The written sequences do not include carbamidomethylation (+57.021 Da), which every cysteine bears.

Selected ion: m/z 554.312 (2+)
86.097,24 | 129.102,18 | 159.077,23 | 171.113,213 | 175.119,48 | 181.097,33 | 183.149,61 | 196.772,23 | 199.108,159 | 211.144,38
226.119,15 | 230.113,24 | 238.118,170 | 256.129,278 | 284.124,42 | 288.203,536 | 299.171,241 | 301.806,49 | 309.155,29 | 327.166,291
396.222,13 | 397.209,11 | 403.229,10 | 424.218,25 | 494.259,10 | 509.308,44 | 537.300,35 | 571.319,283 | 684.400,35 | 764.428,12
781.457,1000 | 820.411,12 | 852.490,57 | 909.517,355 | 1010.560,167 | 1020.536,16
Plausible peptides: {"PTGAPIPADLR": "confident"}
Modifications: none
Calculated mass: 1106.6084 Da
Explained intensity: 98%
Backbone bonds with an ion: 9 of 10
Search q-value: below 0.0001
Protein match: Leukotriene A-4 hydrolase homolog (SMACR_09169, A0A8S9A0X3)
Position in protein: 833-843
Precursor neutral mass: 1106.609 Da
Marked peaks: 781.457 y7, 288.203 y2, 909.517 y9, 327.166 b4, 571.319 y5, 256.129 b3, 299.171 a4, 171.113 a2, 238.118 b3-H2O, 1010.560 y10, 199.108 b2, 183.149 int(PI-CO), 852.490 y8, 175.119 y1, 509.308 a6, 284.124 int(PAD), 211.144 int(PI), 684.400 y6, 537.300 b6, 181.097 b2-H2O, 309.155 b4-H2O, 424.218 b5, 230.113 int(TGA), 86.097 imm(L/I), 159.077 int(TG), 226.119 int(GAP), 396.222 a5, 764.428 y7-NH3, 820.411 b9, 397.209 int(IPAD), 403.229 y3, 494.259 int(PIPAD)

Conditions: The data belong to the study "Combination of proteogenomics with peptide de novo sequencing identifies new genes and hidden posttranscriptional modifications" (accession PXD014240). The origin of the sample is Sordaria macrospora. Experimental condition: strain: R19027 (wild type); genotype: wild type; genome: PRJNA391581; material: mycelium; time: 7 days; medium: BMM liquid medium; method: trypsin digestion, pH 8. Cleaved with trypsin.